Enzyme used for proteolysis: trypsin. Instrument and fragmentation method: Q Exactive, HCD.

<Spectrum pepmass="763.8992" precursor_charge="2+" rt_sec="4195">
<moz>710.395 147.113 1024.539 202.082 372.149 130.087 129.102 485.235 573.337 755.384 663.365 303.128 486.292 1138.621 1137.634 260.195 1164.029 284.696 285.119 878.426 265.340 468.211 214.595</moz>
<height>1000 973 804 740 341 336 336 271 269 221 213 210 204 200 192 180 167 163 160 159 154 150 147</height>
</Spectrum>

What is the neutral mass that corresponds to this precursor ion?
Result 1525.784 Da; calc: (m/z − 1.00728) × 2.

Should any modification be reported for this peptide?
None.

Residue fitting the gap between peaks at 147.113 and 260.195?
The gap is 113.082, which matches leucine or isoleucine (L/I), residue mass 113.084.

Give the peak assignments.
129.102 is y1-H2O+ | 130.087 is y1-NH3+ | 147.113 is y1+ | 202.082 is b2+ | 260.195 is y2+ | 285.119 is b3-H2O+ | 303.128 is b3+ | 372.149 is b4-H2O+ | 485.235 is b5-H2O+ | 573.337 is y5+ | 663.365 is y12++ | 710.395 is y6+ | 755.384 is precursor-NH3++ | 1024.539 is y9+ | 1137.634 is y10+

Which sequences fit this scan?
SNTSLNSIHQNAIK
How sure: 0.99

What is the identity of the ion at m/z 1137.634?
The peak at m/z 1137.634 is assigned to y10+, which represents the last 10 residues (LNSIHQNAIK), charge 1+.